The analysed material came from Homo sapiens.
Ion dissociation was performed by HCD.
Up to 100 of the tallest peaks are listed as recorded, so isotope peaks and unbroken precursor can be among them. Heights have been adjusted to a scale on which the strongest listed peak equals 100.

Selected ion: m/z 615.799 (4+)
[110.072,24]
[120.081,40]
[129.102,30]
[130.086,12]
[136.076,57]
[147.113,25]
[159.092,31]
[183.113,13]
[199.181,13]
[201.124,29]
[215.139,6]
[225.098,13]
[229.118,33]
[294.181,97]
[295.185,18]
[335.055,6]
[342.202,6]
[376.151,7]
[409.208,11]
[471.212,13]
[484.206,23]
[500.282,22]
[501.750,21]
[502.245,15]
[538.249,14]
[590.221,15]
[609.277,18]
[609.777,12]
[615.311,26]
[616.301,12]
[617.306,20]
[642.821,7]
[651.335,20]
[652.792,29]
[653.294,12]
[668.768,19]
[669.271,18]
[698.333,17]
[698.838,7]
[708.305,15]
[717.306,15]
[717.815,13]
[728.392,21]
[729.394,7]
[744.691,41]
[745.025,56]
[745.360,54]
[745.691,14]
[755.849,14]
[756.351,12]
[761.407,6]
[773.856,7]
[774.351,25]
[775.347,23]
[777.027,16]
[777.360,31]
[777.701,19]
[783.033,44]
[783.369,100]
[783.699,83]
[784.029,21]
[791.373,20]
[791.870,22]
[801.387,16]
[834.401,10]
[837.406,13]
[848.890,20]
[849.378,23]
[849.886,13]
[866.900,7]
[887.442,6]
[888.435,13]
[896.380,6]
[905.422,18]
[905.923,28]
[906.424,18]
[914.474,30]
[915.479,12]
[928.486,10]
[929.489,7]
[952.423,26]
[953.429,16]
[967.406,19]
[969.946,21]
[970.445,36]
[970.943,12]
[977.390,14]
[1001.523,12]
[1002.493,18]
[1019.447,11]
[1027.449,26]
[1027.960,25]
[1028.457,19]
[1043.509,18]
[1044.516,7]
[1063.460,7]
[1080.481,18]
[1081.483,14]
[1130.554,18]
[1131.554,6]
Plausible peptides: {"VEEKIEWLESHQDADIEDFK": "90%"}
Molecular formula: C109H162N26O39 | Theoretical neutral mass: 2459.1492 Da | Bonds covered: 14 of 19 | Protein match: Endoplasmic reticulum chaperone BiP (HSPA5, P11021) | Protein's organism: Homo sapiens | Neutral mass: 2459.167 Da | Order not shown by the fragments: V1-E2, E3-E6, A14-D15
Explained peaks:
mz,ion
110.07,imm H
120.08,imm F
129.10,y1-H2O
130.09,y1-NH3
147.11,y1
159.09,imm W
201.12,a2
229.12,b2
294.18,y2
295.19,y2 M+1
409.21,y3
538.25,y4
609.28,y10(2+)
609.78,y10(2+) M+1
651.34,y5
652.79,y11(2+)
653.29,y11(2+) M+1
708.31,y12-H2O(2+)
717.31,y12(2+)
728.39,b6
729.39,b6 M+1
744.69,y18(3+)
745.03,y18(3+) M+1
745.36,y18(3+) M+2
745.69,y18(3+) M+3
773.86,y13(2+)
837.41,y7
866.90,y14(2+)
905.42,b15(2+)
905.92,b15(2+) M+1
906.42,b15(2+) M+2
914.47,b7
915.48,b7 M+1
952.42,y8
953.43,y8 M+1
1043.51,y17-NH3(2+)
1063.46,y9-NH3
1080.48,y9
1081.48,y9 M+1